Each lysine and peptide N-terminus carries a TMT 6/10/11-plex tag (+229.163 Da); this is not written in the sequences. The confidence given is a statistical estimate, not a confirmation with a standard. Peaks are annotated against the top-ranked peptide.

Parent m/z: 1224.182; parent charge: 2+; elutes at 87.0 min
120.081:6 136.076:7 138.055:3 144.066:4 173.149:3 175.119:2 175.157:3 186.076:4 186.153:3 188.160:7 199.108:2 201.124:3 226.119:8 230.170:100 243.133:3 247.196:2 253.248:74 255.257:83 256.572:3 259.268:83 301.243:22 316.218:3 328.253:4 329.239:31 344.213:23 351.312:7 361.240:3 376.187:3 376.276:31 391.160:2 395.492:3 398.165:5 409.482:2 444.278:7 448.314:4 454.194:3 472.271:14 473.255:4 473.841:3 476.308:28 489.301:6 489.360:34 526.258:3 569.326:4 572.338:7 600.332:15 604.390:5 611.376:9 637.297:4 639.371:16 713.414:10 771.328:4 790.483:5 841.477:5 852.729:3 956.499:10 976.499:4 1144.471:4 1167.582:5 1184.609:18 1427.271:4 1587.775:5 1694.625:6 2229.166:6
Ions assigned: 376.276 is y1+ | 489.360 is y2+ | 604.390 is y3+ | 790.483 is y5+ | 344.213 is b1+ | 472.271 is b2+ | 600.332 is b3+ | 713.414 is b4+ | 841.477 is b5+ | 956.499 is b6+ | 1184.609 is b8+ | 1167.582 is b8-NH3+ | 316.218 is a1+ | 444.278 is a2+ | 572.338 is a3+ | 376.187 is internal DLF | 120.081 is immonium F | 230.170 is whole tag
ID: NQQLQDLDLFVNSVDLK, about even / NQQLQDLDIFVNSVDIK, about even
Leucine and isoleucine cannot be told apart here.
Precursor neutral mass: 2446.349 Da

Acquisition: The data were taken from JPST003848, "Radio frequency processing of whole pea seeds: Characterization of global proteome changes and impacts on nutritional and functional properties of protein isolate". Biological source: Lathyrus oleraceus subsp. oleraceus. The proteins underwent trypsin digestion. The experiment used Q Exactive as its mass spectrometer.